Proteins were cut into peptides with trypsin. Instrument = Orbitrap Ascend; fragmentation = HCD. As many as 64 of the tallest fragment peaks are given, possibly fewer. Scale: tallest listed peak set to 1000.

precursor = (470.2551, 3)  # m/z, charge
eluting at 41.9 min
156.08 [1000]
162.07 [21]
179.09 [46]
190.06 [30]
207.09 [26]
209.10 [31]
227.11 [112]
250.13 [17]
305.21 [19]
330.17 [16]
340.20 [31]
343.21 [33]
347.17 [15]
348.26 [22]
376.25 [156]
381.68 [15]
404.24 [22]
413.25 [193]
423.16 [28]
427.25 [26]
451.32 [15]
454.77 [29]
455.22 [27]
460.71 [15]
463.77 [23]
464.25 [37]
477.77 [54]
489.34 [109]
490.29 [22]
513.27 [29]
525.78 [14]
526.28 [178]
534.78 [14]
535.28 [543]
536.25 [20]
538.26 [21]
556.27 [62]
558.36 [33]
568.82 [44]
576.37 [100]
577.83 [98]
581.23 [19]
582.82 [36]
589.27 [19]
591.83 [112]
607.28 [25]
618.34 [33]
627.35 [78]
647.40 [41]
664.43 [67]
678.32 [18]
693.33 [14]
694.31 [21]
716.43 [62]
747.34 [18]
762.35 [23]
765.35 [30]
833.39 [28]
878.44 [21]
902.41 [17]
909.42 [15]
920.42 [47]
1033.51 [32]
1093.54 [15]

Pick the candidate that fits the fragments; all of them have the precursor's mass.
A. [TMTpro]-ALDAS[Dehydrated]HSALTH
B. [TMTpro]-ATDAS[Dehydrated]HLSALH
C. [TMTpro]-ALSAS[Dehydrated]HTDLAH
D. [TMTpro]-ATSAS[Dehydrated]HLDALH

C
Series b and y, matched ions: 7 for A, 6 for B, 23 for C and 8 for D.

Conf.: 90%
Marked peaks:
156.08,y1
179.09,S[Dehydrated]H-CO internal
207.09,S[Dehydrated]H internal
209.10,y2-H2O
227.11,y2
305.21,tag ion
330.17,TDL internal
340.20,y3
347.17,y6++
348.26,a1
376.25,b1
381.68,y7++
423.16,S[Dehydrated]HTD internal
427.25,b6++
455.22,y4
460.71,y9++
464.25,p-H2O+++
477.77,b7++
489.34,b2
526.28,b8-H2O++
535.28,b8++
538.26,y5-H2O
556.27,y5
558.36,b3-H2O
576.37,b3
582.82,b9-H2O++
591.83,b9++
618.34,b10-H2O++
627.35,b10++
647.40,b4
693.33,y6
716.43,b5
762.35,y7
833.39,y8
902.41,y9-H2O
920.42,y9
1033.51,y10